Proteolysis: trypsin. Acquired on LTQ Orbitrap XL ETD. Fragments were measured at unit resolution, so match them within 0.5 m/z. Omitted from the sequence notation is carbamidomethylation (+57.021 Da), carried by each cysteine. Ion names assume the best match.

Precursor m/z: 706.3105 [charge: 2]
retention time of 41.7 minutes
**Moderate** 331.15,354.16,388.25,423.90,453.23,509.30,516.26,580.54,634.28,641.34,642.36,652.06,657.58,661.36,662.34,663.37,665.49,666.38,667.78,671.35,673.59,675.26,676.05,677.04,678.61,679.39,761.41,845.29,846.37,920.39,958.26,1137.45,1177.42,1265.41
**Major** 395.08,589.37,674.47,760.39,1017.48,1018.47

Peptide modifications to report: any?
Yes, it bears oxidation on M1.

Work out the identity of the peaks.
388.25 is y3, 395.08 is b3, 509.30 is y8^2, 516.26 is y4, 589.37 is y9^2, 634.28 is b5-H2O, 652.06 is b5, 760.39 is y6, 761.41 is y6 isotope, 920.39 is y7, 1017.48 is y8, 1018.47 is y8 isotope, 1137.45 is b9, 1177.42 is y9, 1265.41 is b10

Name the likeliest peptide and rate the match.
M[Oxidation]SCPCPFQLQK
How sure: 99%

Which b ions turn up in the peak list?
b3, b5, b9 and b10.

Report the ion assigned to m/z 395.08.
The m/z 395.08 peak is b3, meaning the first 3 residues (MSC), charge 1+.